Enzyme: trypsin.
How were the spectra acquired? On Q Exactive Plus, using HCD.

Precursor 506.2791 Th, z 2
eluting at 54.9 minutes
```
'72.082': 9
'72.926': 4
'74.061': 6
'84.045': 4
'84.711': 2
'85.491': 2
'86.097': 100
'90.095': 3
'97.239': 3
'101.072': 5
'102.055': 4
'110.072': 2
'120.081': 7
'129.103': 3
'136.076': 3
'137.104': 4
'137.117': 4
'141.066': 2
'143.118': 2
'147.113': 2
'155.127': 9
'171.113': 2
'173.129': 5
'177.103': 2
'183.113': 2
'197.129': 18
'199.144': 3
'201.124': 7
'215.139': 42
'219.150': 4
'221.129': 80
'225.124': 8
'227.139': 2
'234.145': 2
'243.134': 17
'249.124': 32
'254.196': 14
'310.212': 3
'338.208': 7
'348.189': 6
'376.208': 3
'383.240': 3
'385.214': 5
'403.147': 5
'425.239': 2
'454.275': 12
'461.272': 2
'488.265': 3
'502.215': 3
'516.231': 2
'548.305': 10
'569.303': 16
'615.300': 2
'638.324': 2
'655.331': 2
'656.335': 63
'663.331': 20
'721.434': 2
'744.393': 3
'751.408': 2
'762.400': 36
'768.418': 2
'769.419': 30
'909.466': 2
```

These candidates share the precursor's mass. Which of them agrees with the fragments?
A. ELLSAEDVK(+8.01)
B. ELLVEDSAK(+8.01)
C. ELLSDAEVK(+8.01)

C; ELLSDAEVK(+8.01).

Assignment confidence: 0.99
Interpreted peaks: Imm-V at 72.08; Imm-E-H2O at 84.05; Imm-L/I at 86.10; a1 at 102.06; y1-H2O at 137.12; y1 at 155.13; internal-LS-CO at 173.13; internal-LS-H2O at 183.11; internal-LS at 201.12; a2 at 215.14; b2-H2O at 225.12; b2 at 243.13; y2 at 254.20; b3-H2O at 338.21; y7-H2O++ at 376.21; y3 at 383.24; y7++ at 385.21; internal-SDAE at 403.15; b4-H2O at 425.24; y4 at 454.28; y5 at 569.30; y6-H2O at 638.32; y6 at 656.34; y7-H2O at 751.41; y7 at 769.42